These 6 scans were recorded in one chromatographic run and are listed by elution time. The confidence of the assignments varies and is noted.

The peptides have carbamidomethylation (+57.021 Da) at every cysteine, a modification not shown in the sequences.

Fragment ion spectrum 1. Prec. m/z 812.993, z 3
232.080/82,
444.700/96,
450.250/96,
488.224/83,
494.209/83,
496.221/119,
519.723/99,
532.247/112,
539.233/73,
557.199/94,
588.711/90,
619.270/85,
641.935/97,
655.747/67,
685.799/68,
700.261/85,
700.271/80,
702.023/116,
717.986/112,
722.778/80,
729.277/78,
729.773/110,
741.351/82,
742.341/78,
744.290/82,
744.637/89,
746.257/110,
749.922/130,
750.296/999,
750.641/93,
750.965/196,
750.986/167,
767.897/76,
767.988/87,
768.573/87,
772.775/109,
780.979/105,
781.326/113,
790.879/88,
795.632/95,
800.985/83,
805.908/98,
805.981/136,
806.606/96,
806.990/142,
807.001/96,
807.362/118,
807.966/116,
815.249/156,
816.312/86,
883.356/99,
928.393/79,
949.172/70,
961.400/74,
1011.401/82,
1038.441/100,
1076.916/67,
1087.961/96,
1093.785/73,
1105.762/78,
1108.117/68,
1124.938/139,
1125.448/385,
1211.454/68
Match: STPES(ph)GDSDKESVGSSSTSNEGGR - tentative, 50%; STPESGDSDKES(ph)VGSSSTSNEGGR - speculative, 20%; ST(ph)PESGDSDKESVGSSSTSNEGGR - speculative, 5%; S(ph)TPESGDSDKESVGSSSTSNEGGR - speculative, 5%
Protein: OTU domain-containing protein 7B (OTUD7B, Q6GQQ9)
Assignments for the first candidate:
232.080/82 (unknown),
444.700/96 (unknown),
450.250/96 (unknown),
488.224/83 (unknown),
494.209/83 (unknown),
496.221/119 (unknown),
519.723/99 (y11++),
532.247/112 (y5),
539.233/73 (unknown),
557.199/94 (unknown),
588.711/90 (unknown),
619.270/85 (y6),
641.935/97 (unknown),
655.747/67 (unknown),
685.799/68 (unknown),
700.261/85 (unknown),
700.271/80 (b13++),
702.023/116 (unknown),
717.986/112 (unknown),
722.778/80 (unknown),
729.277/78 (unknown),
729.773/110 (unknown),
741.351/82 (y15++),
742.341/78 (unknown),
744.290/82 (unknown),
744.637/89 (unknown),
746.257/110 (unknown),
749.922/130 (unknown),
750.296/999 (y22+++),
750.641/93 (unknown),
750.965/196 (unknown),
750.986/167 (unknown),
767.897/76 (unknown),
767.988/87 (unknown),
768.573/87 (unknown),
772.775/109 (unknown),
780.979/105 (unknown),
781.326/113 (unknown),
790.879/88 (unknown),
795.632/95 (unknown),
800.985/83 (unknown),
805.908/98 (unknown),
805.981/136 (unknown),
806.606/96 (unknown),
806.990/142 (p-H2O+++),
807.001/96 (unknown),
807.362/118 (y8),
807.966/116 (unknown),
815.249/156 (unknown),
816.312/86 (unknown),
883.356/99 (unknown),
928.393/79 (y19++),
949.172/70 (unknown),
961.400/74 (b20-H3PO4++),
1011.401/82 (unknown),
1038.441/100 (y11),
1076.916/67 (unknown),
1087.961/96 (unknown),
1093.785/73 (unknown),
1105.762/78 (unknown),
1108.117/68 (unknown),
1124.938/139 (y22++),
1125.448/385 (unknown),
1211.454/68 (unknown)

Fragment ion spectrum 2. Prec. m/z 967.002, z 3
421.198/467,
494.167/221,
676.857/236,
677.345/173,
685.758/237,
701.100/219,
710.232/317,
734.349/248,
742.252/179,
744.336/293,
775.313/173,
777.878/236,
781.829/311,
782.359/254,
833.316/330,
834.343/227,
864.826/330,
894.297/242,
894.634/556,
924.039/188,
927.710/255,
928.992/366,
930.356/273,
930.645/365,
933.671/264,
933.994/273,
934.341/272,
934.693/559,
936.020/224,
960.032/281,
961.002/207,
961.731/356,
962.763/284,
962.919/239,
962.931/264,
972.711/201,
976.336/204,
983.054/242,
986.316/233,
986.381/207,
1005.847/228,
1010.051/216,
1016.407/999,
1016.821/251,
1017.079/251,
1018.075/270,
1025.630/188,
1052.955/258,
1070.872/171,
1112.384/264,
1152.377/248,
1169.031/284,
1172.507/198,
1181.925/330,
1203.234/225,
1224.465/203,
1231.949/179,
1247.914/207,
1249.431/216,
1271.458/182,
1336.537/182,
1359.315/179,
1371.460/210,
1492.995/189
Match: AFGES(ph)STES(ph)DEEEEEGCGHTHCVR - speculative, 20%; AFGESS(ph)TES(ph)DEEEEEGCGHTHCVR - speculative, 15%; AFGESST(ph)ES(ph)DEEEEEGCGHTHCVR - speculative, 5%
Assignments for the first candidate:
421.198/467 (unknown),
494.167/221 (unknown),
676.857/236 (unknown),
677.345/173 (unknown),
685.758/237 (unknown),
701.100/219 (unknown),
710.232/317 (unknown),
734.349/248 (unknown),
742.252/179 (b7-H2O),
744.336/293 (unknown),
775.313/173 (unknown),
777.878/236 (unknown),
781.829/311 (unknown),
782.359/254 (unknown),
833.316/330 (unknown),
834.343/227 (unknown),
864.826/330 (y14++),
894.297/242 (y22+++),
894.634/556 (y22+++ M+1),
924.039/188 (unknown),
927.710/255 (unknown),
928.992/366 (unknown),
930.356/273 (unknown),
930.645/365 (unknown),
933.671/264 (unknown),
933.994/273 (unknown),
934.341/272 (p-H3PO4+++),
934.693/559 (unknown),
936.020/224 (unknown),
960.032/281 (unknown),
961.002/207 (p-H2O+++),
961.731/356 (unknown),
962.763/284 (unknown),
962.919/239 (unknown),
962.931/264 (unknown),
972.711/201 (unknown),
976.336/204 (unknown),
983.054/242 (unknown),
986.316/233 (unknown),
986.381/207 (unknown),
1005.847/228 (y16++),
1010.051/216 (unknown),
1016.407/999 (unknown),
1016.821/251 (unknown),
1017.079/251 (unknown),
1018.075/270 (unknown),
1025.630/188 (unknown),
1052.955/258 (unknown),
1070.872/171 (unknown),
1112.384/264 (y18-NH3++),
1152.377/248 (unknown),
1169.031/284 (unknown),
1172.507/198 (unknown),
1181.925/330 (unknown),
1203.234/225 (unknown),
1224.465/203 (unknown),
1231.949/179 (unknown),
1247.914/207 (y20++),
1249.431/216 (unknown),
1271.458/182 (unknown),
1336.537/182 (unknown),
1359.315/179 (unknown),
1371.460/210 (unknown),
1492.995/189 (unknown)

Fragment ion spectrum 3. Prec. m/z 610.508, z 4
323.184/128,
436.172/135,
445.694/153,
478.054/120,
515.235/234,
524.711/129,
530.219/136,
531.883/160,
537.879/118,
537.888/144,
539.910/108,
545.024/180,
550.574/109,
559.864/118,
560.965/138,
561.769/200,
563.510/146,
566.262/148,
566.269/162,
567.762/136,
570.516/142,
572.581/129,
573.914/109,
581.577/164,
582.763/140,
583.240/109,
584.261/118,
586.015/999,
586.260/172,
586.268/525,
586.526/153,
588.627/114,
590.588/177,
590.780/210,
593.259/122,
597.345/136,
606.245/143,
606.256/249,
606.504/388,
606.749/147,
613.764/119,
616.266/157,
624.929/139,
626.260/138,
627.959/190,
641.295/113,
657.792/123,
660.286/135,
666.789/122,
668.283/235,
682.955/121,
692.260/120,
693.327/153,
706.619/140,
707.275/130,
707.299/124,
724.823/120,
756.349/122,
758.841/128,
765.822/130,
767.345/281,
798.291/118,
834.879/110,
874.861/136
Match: RRS(ph)DEFRPQNY(ph)HQQDFR - good, 90%
Modified residues: phosphorylation on S3 and phosphorylation on Y11
Monoisotopic mass: 2438.0067 Da
Matched intensity: 30%
Backbone bonds with an ion: 5 of 16
Protein: Chromodomain-helicase-DNA-binding protein 2 (CHD2, O14647)
Assignments:
323.184/128 (unknown),
436.172/135 (b6++),
445.694/153 (unknown),
478.054/120 (unknown),
515.235/234 (unknown),
524.711/129 (unknown),
530.219/136 (unknown),
531.883/160 (unknown),
537.879/118 (unknown),
537.888/144 (unknown),
539.910/108 (unknown),
545.024/180 (unknown),
550.574/109 (unknown),
559.864/118 (unknown),
560.965/138 (unknown),
561.769/200 (unknown),
563.510/146 (unknown),
566.262/148 (unknown),
566.269/162 (unknown),
567.762/136 (unknown),
570.516/142 (unknown),
572.581/129 (y12+++),
573.914/109 (unknown),
581.577/164 (unknown),
582.763/140 (unknown),
583.240/109 (unknown),
584.261/118 (unknown),
586.015/999 (p-H3PO4++++),
586.260/172 (p-H3PO4++++ M+1),
586.268/525 (p-H3PO4++++ M+1),
586.526/153 (unknown),
588.627/114 (unknown),
590.588/177 (unknown),
590.780/210 (unknown),
593.259/122 (unknown),
597.345/136 (unknown),
606.245/143 (unknown),
606.256/249 (p-NH3++++),
606.504/388 (p-NH3++++ M+1),
606.749/147 (p-NH3++++ M+2),
613.764/119 (unknown),
616.266/157 (unknown),
624.929/139 (unknown),
626.260/138 (unknown),
627.959/190 (unknown),
641.295/113 (unknown),
657.792/123 (unknown),
660.286/135 (unknown),
666.789/122 (unknown),
668.283/235 (b14+++),
682.955/121 (unknown),
692.260/120 (unknown),
693.327/153 (y5),
706.619/140 (b15+++),
707.275/130 (unknown),
707.299/124 (unknown),
724.823/120 (unknown),
756.349/122 (unknown),
758.841/128 (unknown),
765.822/130 (unknown),
767.345/281 (unknown),
798.291/118 (unknown),
834.879/110 (unknown),
874.861/136 (unknown)

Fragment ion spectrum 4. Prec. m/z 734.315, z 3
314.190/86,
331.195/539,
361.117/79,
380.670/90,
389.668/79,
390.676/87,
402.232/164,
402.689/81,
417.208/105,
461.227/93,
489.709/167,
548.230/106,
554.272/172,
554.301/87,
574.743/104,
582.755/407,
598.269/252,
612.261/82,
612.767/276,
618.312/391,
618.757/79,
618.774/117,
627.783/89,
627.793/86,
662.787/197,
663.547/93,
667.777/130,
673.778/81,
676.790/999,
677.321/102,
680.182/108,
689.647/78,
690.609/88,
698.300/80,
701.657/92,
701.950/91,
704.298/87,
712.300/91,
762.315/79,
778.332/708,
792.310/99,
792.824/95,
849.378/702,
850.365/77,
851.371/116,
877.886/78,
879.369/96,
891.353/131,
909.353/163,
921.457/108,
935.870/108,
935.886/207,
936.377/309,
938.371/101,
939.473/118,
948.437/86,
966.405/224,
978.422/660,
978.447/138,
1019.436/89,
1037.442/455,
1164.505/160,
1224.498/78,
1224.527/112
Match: AGVRPSS(ph)SGSAWEACSEAPSK - tentative, 40%; AGVRPS(ph)SSGSAWEACSEAPSK - speculative, 35%; AGVRPSSS(ph)GSAWEACSEAPSK - speculative, 20%
Protein: General transcription factor 3C polypeptide 1 (GTF3C1, Q12789)
Assignments for the first candidate:
314.190/86 (unknown),
331.195/539 (y3),
361.117/79 (int(EAC)),
380.670/90 (y7-H2O++),
389.668/79 (y7++),
390.676/87 (unknown),
402.232/164 (y4),
402.689/81 (unknown),
417.208/105 (unknown),
461.227/93 (unknown),
489.709/167 (y9++),
548.230/106 (unknown),
554.272/172 (unknown),
554.301/87 (unknown),
574.743/104 (unknown),
582.755/407 (y10++),
598.269/252 (unknown),
612.261/82 (b12++),
612.767/276 (unknown),
618.312/391 (y6),
618.757/79 (unknown),
618.774/117 (unknown),
627.783/89 (unknown),
627.793/86 (b13-H3PO4++),
662.787/197 (unknown),
663.547/93 (unknown),
667.777/130 (b13-H2O++),
673.778/81 (unknown),
676.790/999 (b13++),
677.321/102 (unknown),
680.182/108 (unknown),
689.647/78 (unknown),
690.609/88 (unknown),
698.300/80 (unknown),
701.657/92 (p-H3PO4+++),
701.950/91 (unknown),
704.298/87 (unknown),
712.300/91 (b14++),
762.315/79 (unknown),
778.332/708 (y7),
792.310/99 (b15++),
792.824/95 (unknown),
849.378/702 (y8),
850.365/77 (unknown),
851.371/116 (b17-H3PO4++),
877.886/78 (unknown),
879.369/96 (b9),
891.353/131 (b17-H2O++),
909.353/163 (y17++),
921.457/108 (unknown),
935.870/108 (b18++),
935.886/207 (unknown),
936.377/309 (unknown),
938.371/101 (unknown),
939.473/118 (b11-H3PO4),
948.437/86 (unknown),
966.405/224 (b10),
978.422/660 (y9),
978.447/138 (unknown),
1019.436/89 (b11-H2O),
1037.442/455 (b11),
1164.505/160 (y10),
1224.498/78 (unknown),
1224.527/112 (unknown)

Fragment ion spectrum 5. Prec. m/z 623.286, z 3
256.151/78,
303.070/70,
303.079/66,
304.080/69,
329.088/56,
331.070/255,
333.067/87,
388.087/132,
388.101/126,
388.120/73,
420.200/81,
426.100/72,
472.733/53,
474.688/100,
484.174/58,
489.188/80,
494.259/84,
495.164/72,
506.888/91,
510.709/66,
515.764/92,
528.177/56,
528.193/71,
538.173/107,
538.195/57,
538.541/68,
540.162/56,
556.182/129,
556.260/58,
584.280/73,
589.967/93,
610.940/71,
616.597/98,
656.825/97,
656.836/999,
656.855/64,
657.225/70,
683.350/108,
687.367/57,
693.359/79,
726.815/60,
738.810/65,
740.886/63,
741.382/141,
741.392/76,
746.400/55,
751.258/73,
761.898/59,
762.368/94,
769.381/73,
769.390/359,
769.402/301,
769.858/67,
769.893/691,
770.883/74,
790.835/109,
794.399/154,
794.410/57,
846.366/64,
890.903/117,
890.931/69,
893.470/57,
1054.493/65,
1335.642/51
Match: SY(ph)GPAPGAGHVQDYGALK - good, 90%
Modified residues: phosphorylation on Y2
Monoisotopic mass: 1866.8302 Da
Matched intensity: 40%
Backbone bonds with an ion: 7 of 17
Protein: Isoform 2 of Aminoacyl tRNA synthase complex-interacting multifunctional protein 2 (AIMP2, Q13155-2)
Assignments:
256.151/78 (unknown),
303.070/70 (a2),
303.079/66 (unknown),
304.080/69 (unknown),
329.088/56 (unknown),
331.070/255 (b2),
333.067/87 (unknown),
388.087/132 (b3),
388.101/126 (unknown),
388.120/73 (unknown),
420.200/81 (int(PGAGH)),
426.100/72 (unknown),
472.733/53 (unknown),
474.688/100 (unknown),
484.174/58 (unknown),
489.188/80 (unknown),
494.259/84 (y15+++),
495.164/72 (unknown),
506.888/91 (unknown),
510.709/66 (unknown),
515.764/92 (y9++),
528.177/56 (unknown),
528.193/71 (unknown),
538.173/107 (b5-H2O),
538.195/57 (unknown),
538.541/68 (unknown),
540.162/56 (unknown),
556.182/129 (b5),
556.260/58 (unknown),
584.280/73 (unknown),
589.967/93 (unknown),
610.940/71 (unknown),
616.597/98 (unknown),
656.825/97 (unknown),
656.836/999 (y13++),
656.855/64 (unknown),
657.225/70 (unknown),
683.350/108 (y14-H2O++),
687.367/57 (unknown),
693.359/79 (unknown),
726.815/60 (unknown),
738.810/65 (unknown),
740.886/63 (y15++),
741.382/141 (unknown),
741.392/76 (y15++ M+1),
746.400/55 (unknown),
751.258/73 (unknown),
761.898/59 (unknown),
762.368/94 (unknown),
769.381/73 (unknown),
769.390/359 (y16++),
769.402/301 (unknown),
769.858/67 (unknown),
769.893/691 (unknown),
770.883/74 (unknown),
790.835/109 (unknown),
794.399/154 (y7),
794.410/57 (unknown),
846.366/64 (unknown),
890.903/117 (y17++),
890.931/69 (unknown),
893.470/57 (y8),
1054.493/65 (unknown),
1335.642/51 (unknown)

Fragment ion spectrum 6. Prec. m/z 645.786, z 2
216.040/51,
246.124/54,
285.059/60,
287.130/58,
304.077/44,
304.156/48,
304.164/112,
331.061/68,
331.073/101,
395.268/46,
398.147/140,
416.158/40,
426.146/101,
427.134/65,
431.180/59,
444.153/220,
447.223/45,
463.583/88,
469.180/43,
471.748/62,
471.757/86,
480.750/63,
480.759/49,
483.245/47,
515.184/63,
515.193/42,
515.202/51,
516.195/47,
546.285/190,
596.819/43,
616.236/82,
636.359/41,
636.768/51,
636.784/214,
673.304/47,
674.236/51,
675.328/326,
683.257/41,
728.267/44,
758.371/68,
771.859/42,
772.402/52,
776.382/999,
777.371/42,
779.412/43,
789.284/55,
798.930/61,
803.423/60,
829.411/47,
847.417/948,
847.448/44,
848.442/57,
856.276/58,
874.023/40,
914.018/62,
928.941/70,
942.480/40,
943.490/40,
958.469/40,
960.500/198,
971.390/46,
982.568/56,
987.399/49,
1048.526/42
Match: Y(ph)SLATEEIER - firm, 99%
Modified residues: phosphorylation on Y1
Monoisotopic mass: 1289.5541 Da
Matched intensity: 65%
Backbone bonds with an ion: 6 of 9
Protein: TBC1 domain family member 9B (TBC1D9B, Q66K14)
Assignments:
216.040/51 (a1),
246.124/54 (unknown),
285.059/60 (unknown),
287.130/58 (y2-NH3),
304.077/44 (unknown),
304.156/48 (unknown),
304.164/112 (y2),
331.061/68 (unknown),
331.073/101 (b2),
395.268/46 (unknown),
398.147/140 (unknown),
416.158/40 (a3),
426.146/101 (b3-H2O),
427.134/65 (unknown),
431.180/59 (int(ATEE)),
444.153/220 (b3),
447.223/45 (unknown),
463.583/88 (unknown),
469.180/43 (unknown),
471.748/62 (y8-H2O++),
471.757/86 (unknown),
480.750/63 (y8++),
480.759/49 (unknown),
483.245/47 (unknown),
515.184/63 (unknown),
515.193/42 (b4),
515.202/51 (unknown),
516.195/47 (unknown),
546.285/190 (y4),
596.819/43 (unknown),
616.236/82 (b5),
636.359/41 (unknown),
636.768/51 (unknown),
636.784/214 (p-H2O++),
673.304/47 (unknown),
674.236/51 (unknown),
675.328/326 (y5),
683.257/41 (unknown),
728.267/44 (unknown),
758.371/68 (y6-H2O),
771.859/42 (unknown),
772.402/52 (unknown),
776.382/999 (y6),
777.371/42 (unknown),
779.412/43 (unknown),
789.284/55 (unknown),
798.930/61 (unknown),
803.423/60 (unknown),
829.411/47 (y7-H2O),
847.417/948 (y7),
847.448/44 (unknown),
848.442/57 (unknown),
856.276/58 (unknown),
874.023/40 (unknown),
914.018/62 (unknown),
928.941/70 (unknown),
942.480/40 (y8-H2O),
943.490/40 (y8-NH3),
958.469/40 (unknown),
960.500/198 (y8),
971.390/46 (unknown),
982.568/56 (unknown),
987.399/49 (b8),
1048.526/42 (unknown)

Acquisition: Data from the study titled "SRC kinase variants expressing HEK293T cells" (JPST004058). The sample was obtained from Homo sapiens. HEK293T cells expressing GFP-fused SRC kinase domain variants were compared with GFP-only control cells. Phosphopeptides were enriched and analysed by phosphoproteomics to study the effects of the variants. The sample: strain: HEK293T; material: cell lysate; extract: TiO2 phosphopeptide enrichment. Digestion was done with trypsin.